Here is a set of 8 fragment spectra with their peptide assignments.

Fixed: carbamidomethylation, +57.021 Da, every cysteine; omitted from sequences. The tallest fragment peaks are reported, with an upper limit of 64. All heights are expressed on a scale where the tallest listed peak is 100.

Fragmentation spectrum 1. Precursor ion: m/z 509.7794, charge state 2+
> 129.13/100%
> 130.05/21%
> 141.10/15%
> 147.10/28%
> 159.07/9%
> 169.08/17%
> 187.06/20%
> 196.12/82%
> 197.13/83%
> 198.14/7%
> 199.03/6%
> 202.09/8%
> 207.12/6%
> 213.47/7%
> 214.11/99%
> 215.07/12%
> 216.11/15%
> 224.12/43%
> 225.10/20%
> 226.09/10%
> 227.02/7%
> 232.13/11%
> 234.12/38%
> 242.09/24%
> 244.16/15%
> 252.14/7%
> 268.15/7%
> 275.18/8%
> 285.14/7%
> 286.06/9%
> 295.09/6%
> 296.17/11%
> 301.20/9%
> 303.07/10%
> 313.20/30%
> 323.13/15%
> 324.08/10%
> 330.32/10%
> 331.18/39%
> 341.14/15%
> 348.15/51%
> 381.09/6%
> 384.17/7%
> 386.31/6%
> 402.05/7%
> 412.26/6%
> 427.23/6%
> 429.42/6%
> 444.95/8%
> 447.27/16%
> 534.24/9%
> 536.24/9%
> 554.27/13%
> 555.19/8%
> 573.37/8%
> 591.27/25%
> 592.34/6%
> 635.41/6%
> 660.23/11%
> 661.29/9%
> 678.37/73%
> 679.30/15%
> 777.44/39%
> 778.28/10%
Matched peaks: 129.13 (y(1)-H2O) | 147.10 (y(1)) | 214.11 (a(2)) | 216.11 (y(2)-H2O) | 224.12 (b(2)-H2O) | 234.12 (y(2)) | 242.09 (b(2)) | 296.17 (y(6)^2) | 313.20 (a(3)) | 323.13 (b(3)-H2O) | 341.14 (b(3)) | 348.15 (y(3)) | 447.27 (y(4)) | 534.24 (y(5)) | 554.27 (b(6)-H2O) | 591.27 (y(6)) | 592.34 (y(6) 13C) | 678.37 (y(7)) | 679.30 (y(7) 13C) | 777.44 (y(8)) | 778.28 (y(8) 13C)
Suggested sequence: QLVSGSVNSK, near certain

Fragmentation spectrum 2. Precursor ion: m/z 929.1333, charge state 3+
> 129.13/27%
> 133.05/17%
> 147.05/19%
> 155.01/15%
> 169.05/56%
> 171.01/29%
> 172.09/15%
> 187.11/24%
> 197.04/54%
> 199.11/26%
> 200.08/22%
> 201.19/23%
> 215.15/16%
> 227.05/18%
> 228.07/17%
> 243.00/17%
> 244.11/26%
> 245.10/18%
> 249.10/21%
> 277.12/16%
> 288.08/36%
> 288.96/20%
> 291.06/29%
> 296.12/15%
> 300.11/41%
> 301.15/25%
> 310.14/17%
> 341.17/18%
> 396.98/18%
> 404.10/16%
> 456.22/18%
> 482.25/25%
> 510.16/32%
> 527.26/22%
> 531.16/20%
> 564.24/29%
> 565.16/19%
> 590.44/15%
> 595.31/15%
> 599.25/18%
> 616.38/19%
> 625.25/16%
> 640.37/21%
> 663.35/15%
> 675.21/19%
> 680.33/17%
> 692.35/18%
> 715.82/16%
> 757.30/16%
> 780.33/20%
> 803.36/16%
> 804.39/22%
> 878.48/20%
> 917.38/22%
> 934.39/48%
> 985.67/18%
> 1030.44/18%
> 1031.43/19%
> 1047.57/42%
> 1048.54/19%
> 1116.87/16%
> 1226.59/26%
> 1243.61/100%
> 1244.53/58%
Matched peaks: 147.05 (y(1)) | 171.01 (b(2)) | 291.06 (y(3)) | 300.11 (b(3)) | 404.10 (y(4)) | 510.16 (b(5)-NH3) | 527.26 (b(5)) | 564.24 (y(5)) | 640.37 (b(6)) | 680.33 (b(7)-NH3) | 692.35 (y(6)) | 803.36 (y(7)-NH3) | 878.48 (y(16)^2) | 917.38 (y(8)-NH3 or b(18)-H2O^2) | 934.39 (y(8)) | 1030.44 (b(10)) | 1047.57 (y(9) or b(20)^2) | 1226.59 (y(11)-NH3) | 1243.61 (y(11)) | 1244.53 (y(11) 13C)
Suggested sequence: LGELNIGMDSLGNEVPVLNQQCLGSK, near certain

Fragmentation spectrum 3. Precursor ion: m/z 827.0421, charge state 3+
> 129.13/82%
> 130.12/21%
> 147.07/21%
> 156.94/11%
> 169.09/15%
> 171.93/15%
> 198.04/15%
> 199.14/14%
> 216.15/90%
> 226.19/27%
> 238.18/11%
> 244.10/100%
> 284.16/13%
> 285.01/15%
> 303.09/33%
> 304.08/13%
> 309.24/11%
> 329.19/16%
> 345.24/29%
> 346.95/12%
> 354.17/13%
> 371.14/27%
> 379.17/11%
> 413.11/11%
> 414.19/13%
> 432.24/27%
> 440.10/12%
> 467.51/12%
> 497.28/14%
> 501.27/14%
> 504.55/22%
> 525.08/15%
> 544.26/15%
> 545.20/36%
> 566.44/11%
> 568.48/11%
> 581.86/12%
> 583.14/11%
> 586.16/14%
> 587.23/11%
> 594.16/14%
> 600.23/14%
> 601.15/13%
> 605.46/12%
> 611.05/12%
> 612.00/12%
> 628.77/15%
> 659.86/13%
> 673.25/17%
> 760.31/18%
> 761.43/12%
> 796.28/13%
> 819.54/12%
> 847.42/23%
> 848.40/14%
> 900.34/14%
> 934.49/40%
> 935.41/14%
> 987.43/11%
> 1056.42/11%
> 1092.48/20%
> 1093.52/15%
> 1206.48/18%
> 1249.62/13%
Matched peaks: 129.13 (y(1)-H2O) | 147.07 (y(1)) | 198.04 (b(2)-H2O) | 216.15 (b(2)) | 244.10 (y(2)) | 303.09 (b(3)) | 345.24 (y(3)) | 414.19 (y(4)-H2O) | 432.24 (y(4)) | 544.26 (b(11)^2) | 545.20 (y(5)) | 586.16 (b(6)) | 673.25 (b(7) or y(6)) | 760.31 (y(7)) | 847.42 (y(8)) | 848.40 (y(8) 13C) | 934.49 (y(9)) | 935.41 (y(9) 13C) | 1092.48 (y(11)) | 1093.52 (y(11) 13C) | 1206.48 (y(12))
Suggested sequence: SKSPADSGNDQDANGTSSSQLSTPK, near certain

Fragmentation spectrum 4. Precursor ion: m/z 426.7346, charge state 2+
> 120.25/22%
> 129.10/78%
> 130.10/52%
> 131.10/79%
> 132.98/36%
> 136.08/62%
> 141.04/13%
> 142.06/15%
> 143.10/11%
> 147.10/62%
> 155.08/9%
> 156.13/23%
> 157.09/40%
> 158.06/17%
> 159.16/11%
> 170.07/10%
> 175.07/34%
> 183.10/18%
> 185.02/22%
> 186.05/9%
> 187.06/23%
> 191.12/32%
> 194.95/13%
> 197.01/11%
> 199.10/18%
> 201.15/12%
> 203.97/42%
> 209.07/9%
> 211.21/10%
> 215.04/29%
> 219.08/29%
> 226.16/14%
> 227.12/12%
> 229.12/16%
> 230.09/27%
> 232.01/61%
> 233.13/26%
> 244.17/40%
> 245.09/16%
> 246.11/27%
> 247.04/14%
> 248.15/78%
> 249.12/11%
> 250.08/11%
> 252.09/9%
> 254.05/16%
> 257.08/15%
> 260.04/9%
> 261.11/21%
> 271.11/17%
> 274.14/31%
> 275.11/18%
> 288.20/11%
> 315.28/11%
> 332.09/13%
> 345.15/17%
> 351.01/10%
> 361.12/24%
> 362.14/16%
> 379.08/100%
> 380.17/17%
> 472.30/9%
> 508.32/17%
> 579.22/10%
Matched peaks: 120.25 (immonium F) | 129.10 (y(1)-H2O) | 147.10 (y(1)) | 246.11 (a(2)) | 248.15 (y(2)) | 274.14 (b(2)) | 345.15 (b(3)) | 361.12 (y(3)) | 508.32 (y(4)) | 579.22 (y(5))
Suggested sequence: LCAFITK, near certain

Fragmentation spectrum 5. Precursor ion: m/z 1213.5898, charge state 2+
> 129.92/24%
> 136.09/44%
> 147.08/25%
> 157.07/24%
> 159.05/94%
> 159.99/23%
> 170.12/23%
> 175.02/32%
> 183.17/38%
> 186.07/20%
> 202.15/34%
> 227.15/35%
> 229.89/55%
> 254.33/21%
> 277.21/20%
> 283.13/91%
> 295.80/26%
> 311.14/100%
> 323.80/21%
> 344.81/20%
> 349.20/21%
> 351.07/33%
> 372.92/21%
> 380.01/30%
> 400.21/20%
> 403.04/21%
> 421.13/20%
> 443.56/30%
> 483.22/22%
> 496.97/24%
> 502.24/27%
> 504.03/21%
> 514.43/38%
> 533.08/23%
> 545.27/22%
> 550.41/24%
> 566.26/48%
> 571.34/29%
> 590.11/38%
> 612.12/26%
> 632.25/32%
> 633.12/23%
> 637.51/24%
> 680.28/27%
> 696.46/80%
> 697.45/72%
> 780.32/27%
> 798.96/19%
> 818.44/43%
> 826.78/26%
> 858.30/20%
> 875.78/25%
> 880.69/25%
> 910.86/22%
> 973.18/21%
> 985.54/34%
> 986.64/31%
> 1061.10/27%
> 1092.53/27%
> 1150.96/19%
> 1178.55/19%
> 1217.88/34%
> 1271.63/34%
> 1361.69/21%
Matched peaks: 157.07 (y(1)-H2O) | 159.05 (immonium W) | 175.02 (y(1)) | 283.13 (a(2)) | 311.14 (b(2)) | 502.24 (y(4)) | 566.26 (b(4)-H2O) | 680.28 (b(5)-NH3) | 696.46 (y(6)) | 985.54 (y(8))
Suggested sequence: YFWSIPEEEFLCEPPLITR, very likely

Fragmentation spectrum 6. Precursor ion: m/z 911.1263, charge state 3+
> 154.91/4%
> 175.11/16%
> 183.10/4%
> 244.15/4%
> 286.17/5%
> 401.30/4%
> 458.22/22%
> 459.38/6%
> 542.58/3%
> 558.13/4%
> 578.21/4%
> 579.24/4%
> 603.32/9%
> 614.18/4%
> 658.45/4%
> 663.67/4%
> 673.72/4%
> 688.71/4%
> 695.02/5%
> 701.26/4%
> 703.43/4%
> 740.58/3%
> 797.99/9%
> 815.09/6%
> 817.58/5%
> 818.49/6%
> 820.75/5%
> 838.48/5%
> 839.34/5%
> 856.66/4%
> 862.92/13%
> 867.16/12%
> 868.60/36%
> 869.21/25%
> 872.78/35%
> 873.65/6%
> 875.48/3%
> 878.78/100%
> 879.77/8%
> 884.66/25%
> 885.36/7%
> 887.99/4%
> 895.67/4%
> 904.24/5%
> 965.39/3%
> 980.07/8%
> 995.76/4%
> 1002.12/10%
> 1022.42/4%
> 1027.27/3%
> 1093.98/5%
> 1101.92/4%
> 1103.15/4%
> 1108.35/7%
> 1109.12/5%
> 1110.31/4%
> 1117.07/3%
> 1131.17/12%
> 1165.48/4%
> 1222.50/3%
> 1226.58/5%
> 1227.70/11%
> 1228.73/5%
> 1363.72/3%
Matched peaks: 175.11 (y(1)) | 286.17 (b(3)) | 458.22 (y(4)) | 459.38 (y(4) 13C) | 578.21 (b(13)^2) | 701.26 (y(7)) | 872.78 (y(19)-H2O^2) | 1022.42 (y(10)) | 1226.58 (b(14))
Suggested sequence: TALMHACAGGGGAAVASLLLAHGADPSVR, very likely

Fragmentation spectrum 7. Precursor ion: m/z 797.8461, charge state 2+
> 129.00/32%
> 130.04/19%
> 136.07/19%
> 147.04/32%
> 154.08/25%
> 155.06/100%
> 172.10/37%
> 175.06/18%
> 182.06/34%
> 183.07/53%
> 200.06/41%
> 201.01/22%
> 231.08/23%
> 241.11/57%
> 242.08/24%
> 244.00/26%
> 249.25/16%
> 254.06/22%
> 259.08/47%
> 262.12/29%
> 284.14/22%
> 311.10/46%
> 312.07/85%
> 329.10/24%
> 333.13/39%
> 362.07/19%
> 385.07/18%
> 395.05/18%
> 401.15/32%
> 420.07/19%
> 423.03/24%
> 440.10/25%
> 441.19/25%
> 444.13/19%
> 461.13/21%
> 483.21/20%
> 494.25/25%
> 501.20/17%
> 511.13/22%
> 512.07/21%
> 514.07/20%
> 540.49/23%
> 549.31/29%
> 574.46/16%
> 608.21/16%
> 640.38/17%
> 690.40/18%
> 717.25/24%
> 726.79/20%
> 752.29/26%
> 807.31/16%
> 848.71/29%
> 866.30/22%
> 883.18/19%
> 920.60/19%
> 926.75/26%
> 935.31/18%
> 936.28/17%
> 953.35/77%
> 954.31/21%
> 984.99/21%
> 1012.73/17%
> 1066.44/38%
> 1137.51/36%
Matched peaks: 129.00 (y(1)-H2O) | 147.04 (y(1)) | 172.10 (a(2)) | 182.06 (b(2)-H2O) | 183.07 (b(2)-NH3) | 200.06 (b(2)) | 262.12 (y(2)) | 311.10 (b(3)-H2O) | 312.07 (b(3)-NH3) | 329.10 (b(3)) | 333.13 (y(3)) | 440.10 (b(4)-H2O) | 441.19 (b(4)-NH3) | 461.13 (y(4)) | 501.20 (a(5)) | 511.13 (b(5)-H2O) | 752.29 (y(6)) | 866.30 (y(7)) | 935.31 (y(8)-H2O) | 953.35 (y(8)) | 954.31 (y(8) 13C) | 1066.44 (y(9)) | 1137.51 (y(10))
Suggested sequence: QAEEALSNCMQADK, near certain

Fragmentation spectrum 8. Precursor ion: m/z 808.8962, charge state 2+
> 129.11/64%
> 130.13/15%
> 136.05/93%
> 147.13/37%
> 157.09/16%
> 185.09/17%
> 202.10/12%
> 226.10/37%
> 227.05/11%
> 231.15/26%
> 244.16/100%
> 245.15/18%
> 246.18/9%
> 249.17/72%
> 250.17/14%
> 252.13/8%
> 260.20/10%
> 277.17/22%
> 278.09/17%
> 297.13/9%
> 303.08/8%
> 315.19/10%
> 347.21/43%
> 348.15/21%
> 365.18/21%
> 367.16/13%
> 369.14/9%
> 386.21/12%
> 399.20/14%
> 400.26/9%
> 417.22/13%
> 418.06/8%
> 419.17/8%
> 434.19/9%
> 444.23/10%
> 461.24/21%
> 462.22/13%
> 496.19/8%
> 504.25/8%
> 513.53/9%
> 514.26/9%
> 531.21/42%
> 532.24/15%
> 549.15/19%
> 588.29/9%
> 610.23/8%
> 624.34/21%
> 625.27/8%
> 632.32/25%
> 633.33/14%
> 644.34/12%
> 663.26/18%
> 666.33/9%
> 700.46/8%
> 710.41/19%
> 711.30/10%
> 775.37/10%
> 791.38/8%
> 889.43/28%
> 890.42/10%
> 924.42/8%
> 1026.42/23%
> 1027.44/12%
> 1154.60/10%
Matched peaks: 129.11 (y(1)-H2O) | 147.13 (y(1)) | 226.10 (b(2)-H2O) | 244.16 (b(2)) | 444.23 (y(4)-H2O) | 644.34 (y(6)-NH3) | 775.37 (y(7))
Suggested sequence: NEREEPSNAKVSEK, very likely

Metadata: Species of origin: Rattus norvegicus. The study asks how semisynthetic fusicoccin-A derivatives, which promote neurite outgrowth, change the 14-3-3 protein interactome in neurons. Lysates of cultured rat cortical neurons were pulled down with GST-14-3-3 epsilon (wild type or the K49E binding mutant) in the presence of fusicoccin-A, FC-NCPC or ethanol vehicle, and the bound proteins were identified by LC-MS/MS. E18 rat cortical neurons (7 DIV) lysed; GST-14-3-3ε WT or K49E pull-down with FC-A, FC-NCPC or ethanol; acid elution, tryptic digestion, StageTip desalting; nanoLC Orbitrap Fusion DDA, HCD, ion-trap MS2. Digestion of the proteins employed trypsin. Measurements were performed with Orbitrap Fusion as the instrument. Low-resolution MS/MS; allow 0.5 m/z on fragment masses.